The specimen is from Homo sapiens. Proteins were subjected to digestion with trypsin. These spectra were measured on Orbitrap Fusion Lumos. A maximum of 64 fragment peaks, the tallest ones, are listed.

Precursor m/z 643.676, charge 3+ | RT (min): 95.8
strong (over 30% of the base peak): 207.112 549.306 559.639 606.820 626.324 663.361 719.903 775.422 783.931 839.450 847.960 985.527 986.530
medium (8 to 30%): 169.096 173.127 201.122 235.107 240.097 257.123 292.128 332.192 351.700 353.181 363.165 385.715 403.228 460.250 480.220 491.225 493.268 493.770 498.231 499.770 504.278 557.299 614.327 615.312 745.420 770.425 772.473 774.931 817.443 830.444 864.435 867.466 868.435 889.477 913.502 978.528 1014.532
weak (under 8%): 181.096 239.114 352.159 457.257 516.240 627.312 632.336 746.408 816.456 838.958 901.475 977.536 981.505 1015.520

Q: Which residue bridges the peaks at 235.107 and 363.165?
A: Here the gap is 128.058, a match for glutamine (Q) with its residue mass of 128.059.

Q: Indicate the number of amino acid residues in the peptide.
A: Residue count: 16.

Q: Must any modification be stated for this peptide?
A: Negative.

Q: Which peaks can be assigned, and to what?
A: [(770.425, "y6"), (385.715, "y6++"), (499.770, "y8++ +LD"), (549.306, "y9++ +V"), (606.820, "y10++ +D"), (663.361, "y11++ +L"), (719.903, "y12++ +I"), (783.931, "y13++ +Q"), (847.960, "y14++ +Q"), (235.107, "b2 +AY"), (363.165, "b3 +Q"), (491.225, "b4 +Q"), (981.505, "y8-NH3"), (774.931, "y13-H2O++"), (775.422, "y13-NH3++"), (838.958, "y14-H2O++"), (839.450, "y14-NH3++"), (207.112, "a2"), (257.123, "int(QQ)"), (292.128, "int(YQ)")]

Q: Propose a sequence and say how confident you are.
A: AYQQILDVLDENRRPV
Probability: 99%
Also possible: none

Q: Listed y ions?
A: y6, y8, y9, y10, y11, y12, y13 and y14.

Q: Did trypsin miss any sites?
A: Cleavage was missed after R13, for a total of 1.

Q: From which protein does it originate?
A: Mitochondrial fission factor (MFF, Q9GZY8), residues 238 to 253.